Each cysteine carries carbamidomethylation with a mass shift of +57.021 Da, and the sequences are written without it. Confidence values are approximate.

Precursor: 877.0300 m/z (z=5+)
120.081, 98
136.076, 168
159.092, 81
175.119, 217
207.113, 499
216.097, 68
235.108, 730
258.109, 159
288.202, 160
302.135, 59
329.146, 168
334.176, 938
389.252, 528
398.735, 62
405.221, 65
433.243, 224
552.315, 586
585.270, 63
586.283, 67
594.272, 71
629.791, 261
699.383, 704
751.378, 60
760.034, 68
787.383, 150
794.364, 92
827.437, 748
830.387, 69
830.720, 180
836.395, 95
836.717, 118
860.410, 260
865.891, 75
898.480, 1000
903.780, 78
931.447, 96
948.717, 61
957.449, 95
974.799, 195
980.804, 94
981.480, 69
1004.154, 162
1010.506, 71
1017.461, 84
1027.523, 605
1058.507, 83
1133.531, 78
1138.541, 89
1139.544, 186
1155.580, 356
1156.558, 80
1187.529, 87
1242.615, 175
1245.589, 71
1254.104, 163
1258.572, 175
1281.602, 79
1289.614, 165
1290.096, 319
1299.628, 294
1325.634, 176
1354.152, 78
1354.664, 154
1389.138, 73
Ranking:
- SFVVPGIHPYFHIGSNALNHTEQYTEAAGSQEAQFYTLR selected as M+1 [very likely]
Mods: none
Calculated mass: 4379.1036 Da
Protein: Xaa-Arg dipeptidase (PM20D2, Q8IYS1)
Residues: 358-396
Order taken from the database: S1-F2, P5-Y24, T25-A27
Marked peaks: 120.081 imm. F | 136.076 imm. Y | 175.119 y1 | 207.113 a2 | 216.097 internal-SQ | 235.108 b2 | 258.109 internal-EQ | 288.202 y2 | 302.135 internal-TEA | 329.146 internal-QEA | 334.176 b3 | 389.252 y3 | 405.221 y6-H2O²⁺ | 433.243 b4 | 552.315 y4 | 699.383 y5 | 827.437 y6 | 836.395 y15²⁺ | 898.480 y7 | 903.780 b24³⁺ | 1004.154 b27³⁺ | 1010.506 y8-NH3 | 1027.523 y8 | 1138.541 y9-NH3 | 1139.544 y9-NH3 13C | 1155.580 y9 | 1242.615 y10 | 1299.628 y11

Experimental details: Organism: Homo sapiens. The peptide ions were fragmented by HCD.